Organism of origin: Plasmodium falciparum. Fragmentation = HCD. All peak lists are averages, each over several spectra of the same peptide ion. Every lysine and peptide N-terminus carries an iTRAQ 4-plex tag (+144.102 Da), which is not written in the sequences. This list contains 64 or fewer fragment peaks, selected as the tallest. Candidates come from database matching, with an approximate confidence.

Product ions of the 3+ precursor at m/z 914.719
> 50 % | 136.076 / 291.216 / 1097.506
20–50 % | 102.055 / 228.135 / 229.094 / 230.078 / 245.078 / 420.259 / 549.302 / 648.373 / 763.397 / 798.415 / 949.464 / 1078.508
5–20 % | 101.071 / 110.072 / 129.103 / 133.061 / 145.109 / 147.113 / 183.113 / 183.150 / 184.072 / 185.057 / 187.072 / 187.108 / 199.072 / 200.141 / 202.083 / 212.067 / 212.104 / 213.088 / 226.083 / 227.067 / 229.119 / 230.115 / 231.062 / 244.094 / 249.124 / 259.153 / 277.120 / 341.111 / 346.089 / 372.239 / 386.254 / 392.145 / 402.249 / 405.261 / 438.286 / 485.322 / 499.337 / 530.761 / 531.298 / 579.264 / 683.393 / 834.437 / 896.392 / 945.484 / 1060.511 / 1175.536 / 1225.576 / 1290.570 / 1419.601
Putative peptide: IQLS(ph)DDFDDDEFEDADVEEK
Chance of being right: 0.99
Molecular formula: C108[13C]6H169N24[15N]2O50P
Bond coverage: 12 of 19
Fragment matches: y1 (291.22), y2 (420.26), y3 (549.30), y4 (648.37), y5 (763.40), y6 (834.44), y7 (949.46), y8 (1078.51), y9 (1225.58), b2 (386.25), b3 (499.34), b6 (896.39), y2-H2O (402.25), y3-H2O (531.30), b5-H3PO4 (683.39), b6-H3PO4 (798.42), b7-H3PO4 (945.48), b8-H3PO4 (1060.51), b9-H3PO4 (1175.54), b10-H3PO4 (1290.57), b11-H3PO4 (1419.60), int DA (187.07), int DE-H2O (227.07), int VE (229.12), int DD (231.06), int DE (245.08), int EF-CO (249.12), int EF (277.12), int DDD (346.09), int DEF (392.15), immonium Q (101.07), immonium E (102.06), cleaved tag (145.11)